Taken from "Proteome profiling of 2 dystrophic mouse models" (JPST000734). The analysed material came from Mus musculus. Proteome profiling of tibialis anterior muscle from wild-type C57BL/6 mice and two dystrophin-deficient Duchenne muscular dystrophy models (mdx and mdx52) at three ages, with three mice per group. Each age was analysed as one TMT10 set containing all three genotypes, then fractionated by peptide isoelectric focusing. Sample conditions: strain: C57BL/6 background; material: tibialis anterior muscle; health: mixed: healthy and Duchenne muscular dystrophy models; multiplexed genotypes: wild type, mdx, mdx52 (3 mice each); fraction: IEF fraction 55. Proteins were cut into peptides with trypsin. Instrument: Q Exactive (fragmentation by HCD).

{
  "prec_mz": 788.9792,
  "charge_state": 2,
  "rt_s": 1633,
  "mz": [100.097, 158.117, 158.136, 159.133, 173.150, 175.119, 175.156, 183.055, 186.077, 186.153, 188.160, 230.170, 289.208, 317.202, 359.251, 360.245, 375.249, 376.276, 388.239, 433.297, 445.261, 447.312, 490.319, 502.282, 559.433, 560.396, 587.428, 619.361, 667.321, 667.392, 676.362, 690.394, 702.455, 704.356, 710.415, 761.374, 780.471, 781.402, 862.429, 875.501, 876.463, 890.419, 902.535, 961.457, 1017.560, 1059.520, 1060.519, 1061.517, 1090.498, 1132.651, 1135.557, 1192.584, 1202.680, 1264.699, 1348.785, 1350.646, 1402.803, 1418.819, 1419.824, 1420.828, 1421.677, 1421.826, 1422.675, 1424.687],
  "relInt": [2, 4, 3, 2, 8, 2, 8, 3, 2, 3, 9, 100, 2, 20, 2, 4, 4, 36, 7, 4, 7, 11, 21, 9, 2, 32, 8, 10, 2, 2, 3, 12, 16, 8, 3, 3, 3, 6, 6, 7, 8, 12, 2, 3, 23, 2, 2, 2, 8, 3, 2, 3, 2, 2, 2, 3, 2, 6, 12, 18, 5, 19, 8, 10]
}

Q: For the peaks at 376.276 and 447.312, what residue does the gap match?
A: The observed gap, 71.036, agrees with the residue mass of alanine (A), 71.037.

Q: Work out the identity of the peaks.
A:
* 230.17 = intact tag
* 359.25 = y1-NH3
* 376.28 = y1
* 447.31 = y2
* 559.43 = a1
* 560.40 = y3
* 587.43 = b1
* 702.46 = b2
* 780.47 = parent-NH3^2+
* 875.50 = y6
* 902.54 = b4
* 1017.56 = b5

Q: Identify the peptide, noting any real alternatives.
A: (+229.16)-K(+229.16)DEADLAK(+229.16)
Posterior probability: 98%
Competing matches: none close